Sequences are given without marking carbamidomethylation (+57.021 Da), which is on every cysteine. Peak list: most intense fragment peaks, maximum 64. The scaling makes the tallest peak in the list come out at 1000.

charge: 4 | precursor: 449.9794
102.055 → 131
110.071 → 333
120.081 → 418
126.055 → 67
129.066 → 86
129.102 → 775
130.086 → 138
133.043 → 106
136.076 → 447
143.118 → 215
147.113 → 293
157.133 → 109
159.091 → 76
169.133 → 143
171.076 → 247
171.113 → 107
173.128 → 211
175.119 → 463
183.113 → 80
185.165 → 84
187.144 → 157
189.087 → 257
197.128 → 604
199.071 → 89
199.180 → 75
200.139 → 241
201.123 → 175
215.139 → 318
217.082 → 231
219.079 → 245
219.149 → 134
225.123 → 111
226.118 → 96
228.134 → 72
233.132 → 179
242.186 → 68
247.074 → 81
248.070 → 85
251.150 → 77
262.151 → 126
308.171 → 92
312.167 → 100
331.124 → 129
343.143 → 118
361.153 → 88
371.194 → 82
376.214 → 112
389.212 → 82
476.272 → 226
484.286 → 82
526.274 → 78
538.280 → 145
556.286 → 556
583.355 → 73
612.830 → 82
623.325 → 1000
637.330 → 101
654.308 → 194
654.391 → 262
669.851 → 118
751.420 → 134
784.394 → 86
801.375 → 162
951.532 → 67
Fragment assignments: 175.119 [y1], 389.212 [y3], 526.274 [y4], 623.325 [y5], 312.167 [y5^2], 751.420 [y6], 376.214 [y6^2], 951.532 [y8], 476.272 [y8^2], 556.286 [y9^2], 371.194 [y9^3], 612.830 [y10^2], 669.851 [y11^2], 225.123 [b2-H2O], 102.055 [a1], 215.139 [a2], 331.124 [int SEN], 343.143 [int ICS-H2O], 361.153 [int ICS], 110.071 [imm. H], 133.043 [imm. C(cam)]
Candidate peptides:
#1 ELSENICSLKPHVDR (0.99)
Modifications: only the fixed ones
Formula: C75H125N23O26S
Error: -0.1 ppm
Matched intensity: 37%
Bonds covered: 9 of 14
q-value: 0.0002
Precursor neutral mass: 1795.888 Da
Stretches of unproven order: E1-E4, S8-L9, V13-D14

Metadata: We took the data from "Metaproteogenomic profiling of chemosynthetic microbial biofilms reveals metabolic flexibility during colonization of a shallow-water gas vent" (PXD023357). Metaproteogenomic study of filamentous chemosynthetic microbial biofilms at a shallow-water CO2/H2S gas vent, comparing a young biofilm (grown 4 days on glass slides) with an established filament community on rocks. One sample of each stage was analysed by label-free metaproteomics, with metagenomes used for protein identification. Recorded for this sample: organism: microbial mat metagenome (Epsilon- and Gammaproteobacteria); material: filamentous microbial biofilm; setting: shallow-water marine gas vent, about 3 m depth; extract: total protein, Laemmli buffer and urea, in-gel trypsin digest; method: label-free nanoLC-MS/MS, C18, Q Exactive HF, data-dependent acquisition. The proteins underwent trypsin digestion.